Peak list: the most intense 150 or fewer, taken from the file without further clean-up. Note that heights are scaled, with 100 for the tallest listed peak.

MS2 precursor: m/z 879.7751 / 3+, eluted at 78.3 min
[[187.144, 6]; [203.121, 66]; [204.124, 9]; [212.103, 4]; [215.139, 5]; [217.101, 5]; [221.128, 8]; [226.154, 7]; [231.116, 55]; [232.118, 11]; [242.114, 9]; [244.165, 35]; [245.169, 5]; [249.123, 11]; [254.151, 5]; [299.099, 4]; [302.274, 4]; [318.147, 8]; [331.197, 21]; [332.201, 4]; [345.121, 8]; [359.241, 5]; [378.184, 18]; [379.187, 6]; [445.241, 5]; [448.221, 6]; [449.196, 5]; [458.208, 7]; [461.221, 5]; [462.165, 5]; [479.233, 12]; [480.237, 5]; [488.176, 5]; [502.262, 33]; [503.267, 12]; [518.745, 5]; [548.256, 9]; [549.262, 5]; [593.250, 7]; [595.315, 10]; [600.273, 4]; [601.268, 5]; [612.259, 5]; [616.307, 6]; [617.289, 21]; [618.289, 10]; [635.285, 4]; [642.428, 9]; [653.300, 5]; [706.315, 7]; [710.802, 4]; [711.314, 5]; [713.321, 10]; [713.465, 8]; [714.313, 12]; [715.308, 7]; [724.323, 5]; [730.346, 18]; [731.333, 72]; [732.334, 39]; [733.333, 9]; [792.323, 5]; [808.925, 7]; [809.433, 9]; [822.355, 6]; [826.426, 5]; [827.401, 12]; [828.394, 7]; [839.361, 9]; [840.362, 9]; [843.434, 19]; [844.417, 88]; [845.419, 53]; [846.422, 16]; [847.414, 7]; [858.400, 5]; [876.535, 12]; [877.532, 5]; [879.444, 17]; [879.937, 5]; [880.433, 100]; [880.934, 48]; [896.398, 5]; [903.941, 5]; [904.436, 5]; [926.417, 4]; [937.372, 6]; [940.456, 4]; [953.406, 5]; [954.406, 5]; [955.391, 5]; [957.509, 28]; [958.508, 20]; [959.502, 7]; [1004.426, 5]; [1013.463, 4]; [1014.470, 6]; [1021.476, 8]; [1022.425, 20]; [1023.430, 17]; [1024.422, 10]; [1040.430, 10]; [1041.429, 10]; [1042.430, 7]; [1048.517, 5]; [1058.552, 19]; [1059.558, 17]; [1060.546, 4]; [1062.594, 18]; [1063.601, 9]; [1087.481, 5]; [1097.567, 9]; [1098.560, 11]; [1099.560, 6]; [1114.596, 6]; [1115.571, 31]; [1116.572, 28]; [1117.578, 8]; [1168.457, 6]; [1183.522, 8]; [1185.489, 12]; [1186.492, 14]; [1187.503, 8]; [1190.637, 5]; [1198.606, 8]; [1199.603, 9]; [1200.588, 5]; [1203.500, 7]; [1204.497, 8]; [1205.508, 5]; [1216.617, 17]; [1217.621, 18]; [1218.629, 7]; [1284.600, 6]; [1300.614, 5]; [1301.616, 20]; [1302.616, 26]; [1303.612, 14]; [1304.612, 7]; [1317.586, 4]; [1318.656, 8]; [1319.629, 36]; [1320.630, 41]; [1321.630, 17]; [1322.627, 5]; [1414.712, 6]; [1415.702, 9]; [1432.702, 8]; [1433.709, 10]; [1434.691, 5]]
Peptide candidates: {"ITGFAAC[Propionamide]SAQPNSGAQGEYAGLLAIR": "speculative, 35%", "other": "fair, 65%"}
Measured neutral mass: 2636.303 Da
Matched peaks:
- 187.144: a2
- 215.139: b2
- 244.165: a3
- 245.169: a3 iso1
- 254.151: b3-H2O
- 359.241: y3
- 642.428: y6
- 713.465: y7
- 808.925: y16²⁺
- 809.433: y16²⁺ iso1
- 876.535: y8
- 877.532: y8 iso1
- 1021.476: b10
- 1062.594: y10
- 1063.601: y10 iso1
- 1190.637: y11
- 1301.616: b13-H2O
- 1302.616: b13-H2O iso1
- 1303.612: b13-H2O iso2
- 1304.612: b13-H2O iso3

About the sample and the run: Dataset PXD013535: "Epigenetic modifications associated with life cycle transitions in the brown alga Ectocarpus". Material from Ectocarpus siliculosus was analysed. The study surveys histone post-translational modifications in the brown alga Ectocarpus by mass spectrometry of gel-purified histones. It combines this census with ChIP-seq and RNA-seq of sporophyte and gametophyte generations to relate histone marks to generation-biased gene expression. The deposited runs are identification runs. Recorded for this sample: strain: Ec32; material: histones from isolated nuclei; extract: acid-extracted histones, SDS-PAGE gel band, protease digest. Proteolysis: trypsin. The measurements used Q Exactive HF-X as the mass spectrometer and HCD for fragmentation.